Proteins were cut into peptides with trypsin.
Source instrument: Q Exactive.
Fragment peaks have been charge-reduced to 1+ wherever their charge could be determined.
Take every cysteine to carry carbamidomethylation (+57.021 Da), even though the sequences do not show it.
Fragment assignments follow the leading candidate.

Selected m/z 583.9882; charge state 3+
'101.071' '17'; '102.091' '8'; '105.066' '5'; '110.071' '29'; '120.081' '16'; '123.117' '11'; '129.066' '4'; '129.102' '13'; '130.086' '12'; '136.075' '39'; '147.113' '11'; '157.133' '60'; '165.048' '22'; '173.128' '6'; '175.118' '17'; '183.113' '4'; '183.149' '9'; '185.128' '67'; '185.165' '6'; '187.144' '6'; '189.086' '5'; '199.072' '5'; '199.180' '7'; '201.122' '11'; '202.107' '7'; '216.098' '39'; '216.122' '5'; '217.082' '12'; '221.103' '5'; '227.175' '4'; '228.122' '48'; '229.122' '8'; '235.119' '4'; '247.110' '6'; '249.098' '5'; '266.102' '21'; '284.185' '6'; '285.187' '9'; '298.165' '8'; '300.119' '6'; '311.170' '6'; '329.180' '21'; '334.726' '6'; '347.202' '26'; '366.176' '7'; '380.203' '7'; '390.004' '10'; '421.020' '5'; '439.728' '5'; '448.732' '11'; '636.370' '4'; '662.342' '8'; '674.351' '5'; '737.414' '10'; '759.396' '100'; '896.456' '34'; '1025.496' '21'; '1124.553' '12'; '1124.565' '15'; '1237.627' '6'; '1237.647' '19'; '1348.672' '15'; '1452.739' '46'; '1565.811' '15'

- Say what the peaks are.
  101.07 Q immonium
110.07 H immonium
157.13 a2+
173.13 IS-CO internal
175.12 y1+
183.11 IS-H2O internal
185.13 b2+
201.12 IS internal
216.10 SQ internal
235.12 HP internal
311.17 ISQ-H2O internal
329.18 ISQ internal
347.20 y3+
366.18 VEH internal
380.20 y7++
439.73 y8-H2O++
448.73 y8++
662.34 y6+
674.35 y12-H2O++
759.40 y7+
896.46 y8+
1025.50 y9+
1124.57 y10+
1237.65 y11+
1348.67 y12-NH3+
1452.74 y13+
1565.81 y14+

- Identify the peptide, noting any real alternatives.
  IAISQIVEHPSLDATR
Chance of being right: 0.99

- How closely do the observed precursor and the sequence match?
  m/z calculated: 583.9880. Resulting error: +0.4 ppm.

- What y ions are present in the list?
  y1, y3, y6, y7, y8, y9, y10, y11, y13 and y14.

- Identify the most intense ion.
  Ion y7+ is the peak at m/z 759.396: the last 7 residues (PSLDATR), charge 1+.

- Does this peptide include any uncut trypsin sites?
  No, none.